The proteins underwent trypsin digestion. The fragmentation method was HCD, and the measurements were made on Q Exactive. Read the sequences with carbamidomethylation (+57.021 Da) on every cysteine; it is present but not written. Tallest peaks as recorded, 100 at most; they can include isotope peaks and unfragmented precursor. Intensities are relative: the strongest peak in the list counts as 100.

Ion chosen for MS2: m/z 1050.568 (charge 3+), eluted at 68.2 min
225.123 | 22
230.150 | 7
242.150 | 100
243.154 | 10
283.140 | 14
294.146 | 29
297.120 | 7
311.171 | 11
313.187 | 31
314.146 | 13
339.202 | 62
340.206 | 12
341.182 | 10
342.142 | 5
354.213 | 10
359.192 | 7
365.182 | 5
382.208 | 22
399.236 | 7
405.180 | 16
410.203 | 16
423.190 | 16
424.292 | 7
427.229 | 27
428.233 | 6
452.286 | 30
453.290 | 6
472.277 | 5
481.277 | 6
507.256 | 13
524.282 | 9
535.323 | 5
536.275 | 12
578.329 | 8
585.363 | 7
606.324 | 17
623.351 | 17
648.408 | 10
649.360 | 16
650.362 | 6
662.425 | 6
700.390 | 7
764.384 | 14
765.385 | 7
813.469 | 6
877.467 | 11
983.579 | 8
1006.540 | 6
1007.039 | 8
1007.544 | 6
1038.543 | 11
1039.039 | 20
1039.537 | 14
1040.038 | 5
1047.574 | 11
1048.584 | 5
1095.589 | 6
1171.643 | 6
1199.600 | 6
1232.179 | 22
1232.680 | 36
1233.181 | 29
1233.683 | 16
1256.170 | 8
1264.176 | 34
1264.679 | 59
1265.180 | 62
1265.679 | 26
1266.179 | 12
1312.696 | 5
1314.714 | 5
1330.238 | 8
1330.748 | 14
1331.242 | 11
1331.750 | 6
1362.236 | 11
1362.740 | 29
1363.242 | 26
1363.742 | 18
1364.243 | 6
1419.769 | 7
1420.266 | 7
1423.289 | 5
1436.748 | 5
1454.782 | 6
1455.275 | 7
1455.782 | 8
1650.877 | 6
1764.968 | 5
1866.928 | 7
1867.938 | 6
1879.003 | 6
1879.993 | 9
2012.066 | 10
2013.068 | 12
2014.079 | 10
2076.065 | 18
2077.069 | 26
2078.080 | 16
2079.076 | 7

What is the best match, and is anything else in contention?
LQANPVPIQLPIGKEDNFQGIIDLIEM(ox)K
Estimated confidence: confident, 99%

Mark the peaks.
225.12: b(2)-NH3+
230.15: y(2)-CH4SO+
242.15: b(2)+
243.15: b(2)+ M+1
283.14: int. ANP
294.15: y(2)+
311.17: int. NPV
313.19: b(3)+
314.15: int. QAN
339.20: int. PIQ
340.21: int. PIQ M+1
359.19: y(3)-CH4SO+
382.21: int. ANPV
399.24: a(4)+
405.18: y(3)-H2O+
410.20: b(4)-NH3+
423.19: y(3)+
427.23: b(4)+
428.23: b(4)+ M+1
452.29: int. PIQL
453.29: int. PIQL M+1
472.28: y(4)-CH4SO+
507.26: b(5)-NH3+
524.28: b(5)+
535.32: int. PVPIQ
536.28: y(4)+
585.36: y(5)-CH4SO+
606.32: b(6)-NH3+
623.35: b(6)+
648.41: int. PVPIQL
649.36: y(5)+
650.36: y(5)+ M+1
662.43: int. PIQLPI
700.39: y(6)-CH4SO+
764.38: y(6)+
765.39: y(6)+ M+1
813.47: y(7)-CH4SO+
877.47: y(7)+
983.58: y(9)-CH4SO+
1006.54: y(18)-CH4SO++
1007.04: y(18)-CH4SO++ M+1
1007.54: y(18)-CH4SO++ M+2
1038.54: y(18)++
1039.04: y(18)++ M+1
1039.54: y(18)++ M+2
1040.04: y(18)++ M+3
1047.57: y(9)+
1048.58: y(9)+ M+1
1232.18: y(22)-CH4SO++
1232.68: y(22)-CH4SO++ M+1
1233.18: y(22)-CH4SO++ M+2
1233.68: y(22)-CH4SO++ M+3
1264.18: y(22)++
1264.68: y(22)++ M+1
1265.18: y(22)++ M+2
1265.68: y(22)++ M+3
1330.24: y(24)-CH4SO++
1330.75: y(24)-CH4SO++ M+1
1331.24: y(24)-CH4SO++ M+2
1331.75: y(24)-CH4SO++ M+3
1362.24: y(24)++
1362.74: y(24)++ M+1
1363.24: y(24)++ M+2
1363.74: y(24)++ M+3
1419.77: b(26)-H2O++
1420.27: b(26)-H2O++ M+1
1436.75: y(12)+
1454.78: y(26)++
1455.28: y(26)++ M+1
1455.78: y(26)++ M+2
2012.07: y(18)-CH4SO+
2013.07: y(18)-CH4SO+ M+1
2014.08: y(18)-CH4SO+ M+2
2076.07: y(18)+
2077.07: y(18)+ M+1
2078.08: y(18)+ M+2
2079.08: y(18)+ M+3

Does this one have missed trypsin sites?
The chain stayed uncut after K14, which makes 1.

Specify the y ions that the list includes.
y2, y3, y4, y5, y6, y7, y9, y12, y18, y22, y24 and y26.

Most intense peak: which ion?
Peak m/z 242.150 -> b(2)+: the first 2 residues (LQ), charge 1+.